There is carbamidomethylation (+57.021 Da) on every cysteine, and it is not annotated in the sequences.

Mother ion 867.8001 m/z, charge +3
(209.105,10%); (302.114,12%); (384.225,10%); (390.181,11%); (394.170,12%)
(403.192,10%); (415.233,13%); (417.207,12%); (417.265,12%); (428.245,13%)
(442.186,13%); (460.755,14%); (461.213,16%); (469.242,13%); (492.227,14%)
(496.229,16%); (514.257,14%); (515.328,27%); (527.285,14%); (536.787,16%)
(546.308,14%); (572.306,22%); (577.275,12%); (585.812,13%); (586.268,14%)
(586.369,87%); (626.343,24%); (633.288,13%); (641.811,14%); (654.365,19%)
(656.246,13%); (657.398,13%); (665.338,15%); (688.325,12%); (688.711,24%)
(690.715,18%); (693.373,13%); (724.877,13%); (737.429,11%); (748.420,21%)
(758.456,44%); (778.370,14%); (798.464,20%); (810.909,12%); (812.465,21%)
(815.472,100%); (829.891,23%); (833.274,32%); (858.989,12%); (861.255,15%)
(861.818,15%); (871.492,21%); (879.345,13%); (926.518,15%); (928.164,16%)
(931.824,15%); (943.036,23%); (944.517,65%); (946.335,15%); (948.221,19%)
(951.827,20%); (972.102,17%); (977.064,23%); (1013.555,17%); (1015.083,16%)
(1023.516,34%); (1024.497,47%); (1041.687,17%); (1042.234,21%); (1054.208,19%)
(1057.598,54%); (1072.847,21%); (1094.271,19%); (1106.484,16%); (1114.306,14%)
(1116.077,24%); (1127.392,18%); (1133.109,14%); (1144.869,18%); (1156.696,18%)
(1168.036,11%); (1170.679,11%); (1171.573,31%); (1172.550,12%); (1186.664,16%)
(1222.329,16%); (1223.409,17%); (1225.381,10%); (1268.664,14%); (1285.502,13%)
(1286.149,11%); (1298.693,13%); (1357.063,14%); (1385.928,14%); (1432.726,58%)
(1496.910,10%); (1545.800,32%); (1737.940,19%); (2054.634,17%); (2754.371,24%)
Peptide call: IVVQGEPGDEFFIILEGTAAVLQR
Reliability: fairly confident
Calculated mass: 2600.3850 Da; Bond coverage: 11 of 23; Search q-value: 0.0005; Species: Mus musculus
Peaks accounted for: 384.225 int(VVQG), 515.328 y4, 586.369 y5, 626.343 b6, 657.398 y6, 758.456 y7, 815.472 y8, 926.518 y9-H2O, 944.517 y9, 1024.497 b10, 1057.598 y10, 1170.679 y11, 1171.573 b11

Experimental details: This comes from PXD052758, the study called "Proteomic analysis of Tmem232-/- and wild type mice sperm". Sampled organism(s): Mus musculus. Sample details: material: sperm from caudal epididymis; time: 8 weeks old; multiplexed genotypes: Tmem232 knockout and wild type. The enzyme used for digestion was trypsin. Which instrument? timsTOF Pro. Fragment peaks have been charge-reduced to 1+ wherever their charge could be determined.